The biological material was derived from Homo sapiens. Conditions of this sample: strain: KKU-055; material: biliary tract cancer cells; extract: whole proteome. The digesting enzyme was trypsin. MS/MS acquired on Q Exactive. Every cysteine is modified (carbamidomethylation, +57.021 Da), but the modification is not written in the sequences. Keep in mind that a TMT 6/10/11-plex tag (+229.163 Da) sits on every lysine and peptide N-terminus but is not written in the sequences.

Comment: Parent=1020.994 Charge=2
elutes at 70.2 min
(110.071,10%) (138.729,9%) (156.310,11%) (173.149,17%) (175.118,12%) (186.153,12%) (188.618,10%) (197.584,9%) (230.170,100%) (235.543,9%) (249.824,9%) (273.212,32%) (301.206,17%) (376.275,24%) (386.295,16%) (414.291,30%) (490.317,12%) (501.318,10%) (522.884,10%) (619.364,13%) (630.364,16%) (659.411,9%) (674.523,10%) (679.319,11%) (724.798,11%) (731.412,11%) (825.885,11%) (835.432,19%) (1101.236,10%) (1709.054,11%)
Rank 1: ALSETACEDSEENK
Posterior probability: 99%
Elemental formula: C77[13C]8H139N19[15N]2O34S
Matched intensity: 61%
Backbone bonds with an ion: 9 of 13
Species: Homo sapiens
Labelled peaks: 230.17 [cleaved tag], 273.21 [a1], 301.21 [b1], 376.28 [y1], 386.30 [a2], 414.29 [b2], 490.32 [y2], 501.32 [b3], 619.36 [y3], 630.36 [b4], 731.41 [b5], 835.43 [y5]